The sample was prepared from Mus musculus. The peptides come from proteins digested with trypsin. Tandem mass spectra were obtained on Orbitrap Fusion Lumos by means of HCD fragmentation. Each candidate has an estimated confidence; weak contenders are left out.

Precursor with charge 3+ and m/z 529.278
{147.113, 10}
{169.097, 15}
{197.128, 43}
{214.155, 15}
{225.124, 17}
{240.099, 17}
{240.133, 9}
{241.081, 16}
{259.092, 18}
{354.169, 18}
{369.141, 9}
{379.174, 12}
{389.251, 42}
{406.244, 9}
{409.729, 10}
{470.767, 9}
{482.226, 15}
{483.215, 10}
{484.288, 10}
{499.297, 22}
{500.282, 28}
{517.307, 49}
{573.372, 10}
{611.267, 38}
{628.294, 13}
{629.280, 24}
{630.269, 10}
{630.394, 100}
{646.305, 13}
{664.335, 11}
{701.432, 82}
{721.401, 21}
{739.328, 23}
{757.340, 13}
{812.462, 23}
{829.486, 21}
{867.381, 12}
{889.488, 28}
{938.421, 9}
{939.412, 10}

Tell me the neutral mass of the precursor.
Neutral mass: 1584.812 Da; formula: (m/z − 1.00728) × 3.

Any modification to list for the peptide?
Yes: a diglycine remnant of ubiquitin on K11.

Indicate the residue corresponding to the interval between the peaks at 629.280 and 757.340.
Delta = 128.060; match: glutamine (Q) (residue mass 128.059).

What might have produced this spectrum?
{"QLEEEQQALQK[+114.0429]K": 0.98}

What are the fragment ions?
147.113 is y1 | 389.251 is y2 | 517.307 is y3 | 630.394 is y4 | 701.432 is y5 | 829.486 is y6 | 629.280 is b5 | 757.340 is b6 | 499.297 is y3-H2O | 500.282 is y3-NH3 | 812.462 is y6-NH3 | 470.767 is y7-NH3++ | 664.335 is y10-NH3++ | 225.124 is b2-NH3 | 354.169 is b3-NH3 | 482.226 is b4-H2O | 483.215 is b4-NH3 | 611.267 is b5-H2O | 739.328 is b6-H2O | 867.381 is b7-H2O | 938.421 is b8-H2O | 939.412 is b8-NH3 | 214.155 is a2 | 241.081 is internal EE-H2O | 259.092 is internal EE | 484.288 is internal LQK[+114.0429]

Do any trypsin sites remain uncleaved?
There are none.

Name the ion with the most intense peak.
The signal at m/z 630.394 corresponds to y4, namely the last 4 residues (LQKK), charge 1+.